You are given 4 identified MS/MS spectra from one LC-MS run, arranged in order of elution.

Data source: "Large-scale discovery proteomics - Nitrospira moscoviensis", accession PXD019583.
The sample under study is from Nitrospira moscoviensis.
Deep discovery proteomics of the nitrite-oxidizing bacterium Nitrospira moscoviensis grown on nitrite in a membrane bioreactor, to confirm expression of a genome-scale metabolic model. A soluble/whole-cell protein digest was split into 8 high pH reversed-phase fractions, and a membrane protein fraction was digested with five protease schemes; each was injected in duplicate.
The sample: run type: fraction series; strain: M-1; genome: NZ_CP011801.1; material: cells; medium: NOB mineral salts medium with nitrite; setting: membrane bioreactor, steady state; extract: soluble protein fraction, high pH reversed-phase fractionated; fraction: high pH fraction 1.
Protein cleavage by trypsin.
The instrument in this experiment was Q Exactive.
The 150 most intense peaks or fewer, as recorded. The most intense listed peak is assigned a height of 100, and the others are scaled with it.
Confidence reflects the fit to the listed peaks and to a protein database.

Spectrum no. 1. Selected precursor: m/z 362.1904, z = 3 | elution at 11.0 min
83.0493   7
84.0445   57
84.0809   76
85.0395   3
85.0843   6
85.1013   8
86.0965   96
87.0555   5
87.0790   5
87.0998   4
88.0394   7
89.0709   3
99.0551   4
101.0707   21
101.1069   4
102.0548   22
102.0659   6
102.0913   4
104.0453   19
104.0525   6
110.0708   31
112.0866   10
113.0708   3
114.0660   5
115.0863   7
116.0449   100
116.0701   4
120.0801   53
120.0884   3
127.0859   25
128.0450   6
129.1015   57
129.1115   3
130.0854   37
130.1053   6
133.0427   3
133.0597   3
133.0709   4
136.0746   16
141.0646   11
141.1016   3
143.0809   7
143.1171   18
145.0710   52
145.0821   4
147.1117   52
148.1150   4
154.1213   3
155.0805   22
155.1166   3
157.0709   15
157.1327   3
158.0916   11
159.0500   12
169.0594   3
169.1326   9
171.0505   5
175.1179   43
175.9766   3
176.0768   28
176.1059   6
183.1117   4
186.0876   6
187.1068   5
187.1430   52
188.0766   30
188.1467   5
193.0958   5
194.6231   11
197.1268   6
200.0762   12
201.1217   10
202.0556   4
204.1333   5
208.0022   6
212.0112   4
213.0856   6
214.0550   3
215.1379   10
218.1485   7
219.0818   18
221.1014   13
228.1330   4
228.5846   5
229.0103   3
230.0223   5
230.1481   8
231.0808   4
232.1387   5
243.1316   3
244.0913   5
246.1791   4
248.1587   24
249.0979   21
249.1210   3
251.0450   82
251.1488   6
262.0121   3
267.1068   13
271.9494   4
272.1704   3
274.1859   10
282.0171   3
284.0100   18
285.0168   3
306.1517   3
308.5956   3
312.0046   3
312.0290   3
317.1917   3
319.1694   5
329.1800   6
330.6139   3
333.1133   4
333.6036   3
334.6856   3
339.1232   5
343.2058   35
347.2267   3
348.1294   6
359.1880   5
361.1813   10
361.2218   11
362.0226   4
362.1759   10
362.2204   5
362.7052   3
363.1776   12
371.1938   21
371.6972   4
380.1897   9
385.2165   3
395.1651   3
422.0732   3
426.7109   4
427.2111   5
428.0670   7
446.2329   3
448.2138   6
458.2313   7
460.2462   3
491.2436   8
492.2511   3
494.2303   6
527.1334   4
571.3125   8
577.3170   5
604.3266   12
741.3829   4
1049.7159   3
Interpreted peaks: [(147.11, "y1"), (248.16, "y2"), (491.24, "y4"), (604.33, "y5"), (741.38, "y6"), (371.19, "y6(2+)"), (215.14, "b2"), (129.10, "y1-18"), (130.09, "y1-17"), (230.15, "y2-18"), (116.07, "y2-17(2+)"), (359.19, "y3-18"), (426.71, "y7-18(2+)"), (197.13, "b2-18"), (187.14, "a2"), (380.19, "int(LEH)"), (494.23, "int(EHLN)"), (84.04, "imm. E-18"), (84.08, "imm. K-17"), (86.10, "imm. L/I"), (87.06, "imm. N"), (101.11, "imm. K"), (102.05, "imm. E"), (110.07, "imm. H"), (85.08, "imm. K-17 M+1"), (87.10, "imm. L/I M+1"), (130.11, "y1-18 M+1"), (148.12, "y1 M+1"), (188.15, "a2 M+1"), (371.70, "y6(2+) M+1"), (492.25, "y4 M+1")]
Best hit: TLEHLNETK
Certainty: 0.99
Could also be: none
Formula: C46H77N13O17
Precursor error: -6.1 ppm
Bonds covered: 6 of 8
Observed mass: 1083.549 Da

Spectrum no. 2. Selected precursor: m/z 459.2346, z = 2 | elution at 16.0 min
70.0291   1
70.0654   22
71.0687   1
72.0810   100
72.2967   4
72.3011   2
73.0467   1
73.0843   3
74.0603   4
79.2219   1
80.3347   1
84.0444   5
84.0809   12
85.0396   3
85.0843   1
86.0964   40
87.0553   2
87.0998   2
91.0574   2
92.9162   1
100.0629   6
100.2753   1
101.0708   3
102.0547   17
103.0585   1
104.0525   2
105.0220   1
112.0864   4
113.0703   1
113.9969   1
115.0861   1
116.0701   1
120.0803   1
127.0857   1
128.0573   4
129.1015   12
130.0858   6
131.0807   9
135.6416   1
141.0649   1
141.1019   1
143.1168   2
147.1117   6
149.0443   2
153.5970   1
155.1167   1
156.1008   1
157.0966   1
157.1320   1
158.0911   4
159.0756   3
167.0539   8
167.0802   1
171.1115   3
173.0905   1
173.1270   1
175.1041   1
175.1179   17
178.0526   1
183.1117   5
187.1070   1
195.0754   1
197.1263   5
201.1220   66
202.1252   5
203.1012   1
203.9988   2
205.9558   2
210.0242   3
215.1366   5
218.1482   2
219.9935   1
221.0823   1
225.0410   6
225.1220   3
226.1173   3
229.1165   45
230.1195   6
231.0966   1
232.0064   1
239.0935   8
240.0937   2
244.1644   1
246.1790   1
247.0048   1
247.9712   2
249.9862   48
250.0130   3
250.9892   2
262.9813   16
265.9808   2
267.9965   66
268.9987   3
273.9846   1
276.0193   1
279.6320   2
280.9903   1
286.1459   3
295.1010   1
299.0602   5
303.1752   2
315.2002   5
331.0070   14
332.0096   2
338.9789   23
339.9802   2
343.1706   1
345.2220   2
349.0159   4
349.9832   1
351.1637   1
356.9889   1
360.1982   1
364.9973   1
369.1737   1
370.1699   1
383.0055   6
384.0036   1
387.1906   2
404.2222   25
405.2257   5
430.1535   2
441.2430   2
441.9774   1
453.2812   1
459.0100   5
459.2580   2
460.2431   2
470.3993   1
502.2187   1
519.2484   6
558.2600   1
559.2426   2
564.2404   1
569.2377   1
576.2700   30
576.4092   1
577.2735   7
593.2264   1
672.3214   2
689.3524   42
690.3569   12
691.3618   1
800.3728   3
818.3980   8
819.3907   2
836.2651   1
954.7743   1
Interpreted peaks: [(175.12, "y1"), (303.18, "y2"), (404.22, "y3"), (519.25, "y4"), (576.27, "y5"), (689.35, "y6"), (818.40, "y7"), (229.12, "b2"), (158.09, "y1-17"), (286.15, "y2-17"), (502.22, "y4-17"), (558.26, "y5-18"), (559.24, "y5-17"), (279.63, "y5-18(2+)"), (672.32, "y6-17"), (201.12, "a2"), (143.12, "int(LG-28)"), (171.11, "int(LG)"), (72.08, "imm. V"), (74.06, "imm. T"), (84.04, "imm. E-18"), (86.10, "imm. L/I"), (101.07, "imm. Q"), (102.05, "imm. E"), (112.09, "imm. R-17"), (87.10, "imm. L/I M+1"), (103.06, "imm. E M+1"), (202.13, "a2 M+1"), (230.12, "b2 M+1"), (405.23, "y3 M+1"), (577.27, "y5 M+1"), (690.36, "y6 M+1"), (691.36, "y6 M+2")]
Best hit: VELGDTQR
Certainty: 0.99
Could also be: none
Formula: C37H64N12O15
Precursor error: -7.4 ppm
Bonds covered: 7 of 7
Observed mass: 916.455 Da

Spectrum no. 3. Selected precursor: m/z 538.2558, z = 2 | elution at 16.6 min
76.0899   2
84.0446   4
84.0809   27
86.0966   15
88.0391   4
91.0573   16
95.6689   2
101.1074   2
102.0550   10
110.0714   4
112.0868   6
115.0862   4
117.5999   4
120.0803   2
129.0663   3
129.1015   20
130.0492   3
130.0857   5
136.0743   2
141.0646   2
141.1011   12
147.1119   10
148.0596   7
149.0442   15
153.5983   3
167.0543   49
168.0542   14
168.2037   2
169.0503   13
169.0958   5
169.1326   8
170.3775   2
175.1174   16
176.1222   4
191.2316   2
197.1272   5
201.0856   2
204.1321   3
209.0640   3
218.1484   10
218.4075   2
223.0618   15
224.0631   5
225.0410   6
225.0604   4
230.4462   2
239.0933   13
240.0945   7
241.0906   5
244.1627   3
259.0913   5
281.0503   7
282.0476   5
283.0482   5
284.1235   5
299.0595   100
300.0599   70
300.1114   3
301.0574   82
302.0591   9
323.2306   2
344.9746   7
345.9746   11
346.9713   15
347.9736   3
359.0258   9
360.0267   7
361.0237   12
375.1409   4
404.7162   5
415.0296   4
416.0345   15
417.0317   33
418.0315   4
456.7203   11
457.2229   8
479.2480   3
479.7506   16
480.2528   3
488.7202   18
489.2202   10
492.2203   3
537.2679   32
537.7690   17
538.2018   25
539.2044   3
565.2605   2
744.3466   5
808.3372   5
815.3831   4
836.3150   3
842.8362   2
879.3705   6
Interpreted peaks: [(147.11, "y1"), (218.15, "y2"), (565.26, "y5"), (808.34, "y7"), (488.72, "y9(2+)"), (197.13, "b2"), (129.10, "y1-18"), (130.09, "y1-17"), (744.35, "y7-64"), (815.38, "y8-64"), (456.72, "y9-64(2+)"), (169.13, "a2"), (84.04, "imm. E-18"), (84.08, "imm. K-17"), (88.04, "imm. D"), (101.11, "imm. K"), (102.06, "imm. E"), (457.22, "y9-64(2+) M+1"), (489.22, "y9(2+) M+1")]
Best hit: VPADQM[+15.9949]AEAK
Certainty: 0.90
Could also be: none
Formula: C44H74N12O17S
Precursor error: -4.2 ppm
Bonds covered: 6 of 9
Observed mass: 1074.497 Da

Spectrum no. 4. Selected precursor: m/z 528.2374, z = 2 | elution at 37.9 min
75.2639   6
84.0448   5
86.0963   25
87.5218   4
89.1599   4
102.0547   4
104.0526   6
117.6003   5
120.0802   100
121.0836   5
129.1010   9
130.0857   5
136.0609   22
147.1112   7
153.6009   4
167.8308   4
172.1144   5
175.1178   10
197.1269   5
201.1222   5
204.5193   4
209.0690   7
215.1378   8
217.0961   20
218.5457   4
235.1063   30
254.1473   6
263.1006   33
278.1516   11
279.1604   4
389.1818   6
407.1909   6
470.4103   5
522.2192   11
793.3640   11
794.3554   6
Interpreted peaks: [(147.11, "y1"), (278.15, "y2"), (407.19, "y3"), (522.22, "y4"), (793.36, "y7"), (263.10, "b2"), (129.10, "y1-18"), (130.09, "y1-17"), (389.18, "y3-18"), (235.11, "a2"), (201.12, "int(TV)"), (84.04, "imm. E-18"), (102.05, "imm. E"), (104.05, "imm. M"), (120.08, "imm. F"), (121.08, "imm. F M+1")]
Best hit: FDATVDEMK
Certainty: 0.99
Could also be: none
Formula: C45H70N10O17S
Precursor error: -3.7 ppm
Bonds covered: 5 of 8
Observed mass: 1054.460 Da